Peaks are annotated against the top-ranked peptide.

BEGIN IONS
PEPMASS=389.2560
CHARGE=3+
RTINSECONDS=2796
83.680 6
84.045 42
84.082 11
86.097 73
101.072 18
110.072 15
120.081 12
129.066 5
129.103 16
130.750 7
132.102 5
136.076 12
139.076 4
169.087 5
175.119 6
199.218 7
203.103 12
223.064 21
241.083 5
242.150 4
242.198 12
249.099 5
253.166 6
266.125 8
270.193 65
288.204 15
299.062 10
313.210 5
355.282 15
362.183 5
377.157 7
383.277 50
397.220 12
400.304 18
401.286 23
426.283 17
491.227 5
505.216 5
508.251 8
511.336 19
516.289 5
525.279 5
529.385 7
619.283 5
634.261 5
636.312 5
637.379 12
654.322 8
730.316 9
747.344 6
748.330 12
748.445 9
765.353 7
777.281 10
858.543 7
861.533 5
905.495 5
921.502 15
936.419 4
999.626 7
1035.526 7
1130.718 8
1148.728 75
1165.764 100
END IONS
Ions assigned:
ion	m/z
y1 +R	175.119
y2 +L	288.204
y3 +I	401.286
y4 +K	529.385
b2 +IR	270.193
b4 +VG	426.283
b6 +PN	637.379
b2-17	253.166
b7-17	748.445
b8-17	861.533
a2	242.198
Imm-K-17	84.082
Imm-L/I	86.097
Best match: IRVGPNKILR (prob. 0.99)
Mods: none
Formula: C52H96N18O12
Calculated mass: 1164.7455 Da
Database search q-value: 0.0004
Neutral mass: 1164.746 Da
Stretches of unproven order: I1-R2, V3-G4, P5-N6
Probable second peptide in the scan: RLLQEQHQL (3+, m/z 388.89): y1 132.102, b3 383.277, y3 397.220, b4 511.336, y4 525.279, y5 654.322, b7 905.495

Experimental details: Species of origin: Homo sapiens. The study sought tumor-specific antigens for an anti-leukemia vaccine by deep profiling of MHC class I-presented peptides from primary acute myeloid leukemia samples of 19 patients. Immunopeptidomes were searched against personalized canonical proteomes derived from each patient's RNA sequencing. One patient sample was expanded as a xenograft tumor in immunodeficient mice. Conditions of this sample: material: xenograft tumor from NSG mouse; clinical group: acute myeloid leukemia; extract: MHC class I peptides. The analysis was done without digesting the sample with a protease. The spectra were recorded on Q Exactive HF.